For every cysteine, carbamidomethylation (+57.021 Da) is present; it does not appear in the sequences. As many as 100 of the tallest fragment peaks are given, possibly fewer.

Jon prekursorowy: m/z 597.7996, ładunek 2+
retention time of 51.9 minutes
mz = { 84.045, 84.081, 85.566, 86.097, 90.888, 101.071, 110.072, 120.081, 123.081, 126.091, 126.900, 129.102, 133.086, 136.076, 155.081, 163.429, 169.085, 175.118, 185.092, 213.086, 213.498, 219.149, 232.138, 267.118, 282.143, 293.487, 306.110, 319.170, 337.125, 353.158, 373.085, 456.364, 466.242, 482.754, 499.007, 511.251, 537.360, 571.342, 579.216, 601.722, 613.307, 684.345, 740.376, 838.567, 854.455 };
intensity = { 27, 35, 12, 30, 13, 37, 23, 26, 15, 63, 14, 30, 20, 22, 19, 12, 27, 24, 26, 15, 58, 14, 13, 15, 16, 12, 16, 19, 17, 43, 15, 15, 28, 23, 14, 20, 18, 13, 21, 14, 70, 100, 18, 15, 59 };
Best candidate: DPQK[+42.0106]AFFSGR (prob. 99%)
Mods: acetylation on K4
Explained intensity: 48%
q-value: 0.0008
Measured neutral mass: 1193.585 Da
Residues the ladder does not order: D1-P2
Marked peaks:
imm(Q-NH3): 84.045
imm(Q): 101.071
imm(F): 120.081
imm(K(ac)-NH3): 126.091
y_1: 175.118
a_2: 185.092
b_2: 213.086
y_2: 232.138
y_3: 319.170
y_4: 466.242
y_8-H2O++: 482.754
b_4: 511.251
y_5: 613.307
y_6: 684.345
y_7: 854.455

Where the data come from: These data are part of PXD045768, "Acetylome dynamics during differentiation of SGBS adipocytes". Sample species: Homo sapiens. Sample details: strain: SGBS; material: differentiating adipocytes (cells); treatment: adipogenic differentiation; extract: acetyl-lysine immunoaffinity enriched peptides. Enzymatic digestion was performed using trypsin. The instrument used was Q Exactive HF.